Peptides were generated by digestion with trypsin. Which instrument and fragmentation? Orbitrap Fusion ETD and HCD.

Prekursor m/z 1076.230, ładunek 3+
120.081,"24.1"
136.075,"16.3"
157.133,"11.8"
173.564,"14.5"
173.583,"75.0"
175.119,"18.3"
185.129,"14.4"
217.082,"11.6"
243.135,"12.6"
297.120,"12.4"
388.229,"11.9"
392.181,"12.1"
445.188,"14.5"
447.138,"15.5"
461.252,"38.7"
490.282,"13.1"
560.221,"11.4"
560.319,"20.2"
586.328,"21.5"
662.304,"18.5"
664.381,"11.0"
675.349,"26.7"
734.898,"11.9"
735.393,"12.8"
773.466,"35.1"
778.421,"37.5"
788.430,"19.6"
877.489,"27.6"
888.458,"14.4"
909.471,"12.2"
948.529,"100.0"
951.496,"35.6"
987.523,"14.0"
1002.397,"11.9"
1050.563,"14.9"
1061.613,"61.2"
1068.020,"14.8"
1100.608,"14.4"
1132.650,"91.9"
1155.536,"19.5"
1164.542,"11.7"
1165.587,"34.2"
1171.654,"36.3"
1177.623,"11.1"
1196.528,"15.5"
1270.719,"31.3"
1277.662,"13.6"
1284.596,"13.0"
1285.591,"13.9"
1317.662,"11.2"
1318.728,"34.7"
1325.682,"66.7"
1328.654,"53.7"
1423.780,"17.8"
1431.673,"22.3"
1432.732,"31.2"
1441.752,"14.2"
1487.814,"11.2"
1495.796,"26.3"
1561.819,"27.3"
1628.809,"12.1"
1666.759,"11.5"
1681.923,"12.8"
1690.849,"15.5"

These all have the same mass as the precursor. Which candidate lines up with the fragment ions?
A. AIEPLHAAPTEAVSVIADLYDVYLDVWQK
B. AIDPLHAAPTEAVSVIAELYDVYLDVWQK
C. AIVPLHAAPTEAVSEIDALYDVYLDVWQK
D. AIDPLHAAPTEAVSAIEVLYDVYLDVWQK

It's C: AIVPLHAAPTEAVSEIDALYDVYLDVWQK.

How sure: confident
Peak identities: 136.08 Y immonium; 157.13 a2; 185.13 b2; 392.18 int. LYD; 461.25 y3; 560.32 y4; 586.33 b12^2; 675.35 y5; 734.90 b15-H2O^2; 773.47 b8; 788.43 y6; 951.50 y7; 1050.56 y8; 1100.61 b11; 1165.59 y9; 1171.65 b12; 1270.72 b13; 1328.65 y10; 1441.75 y11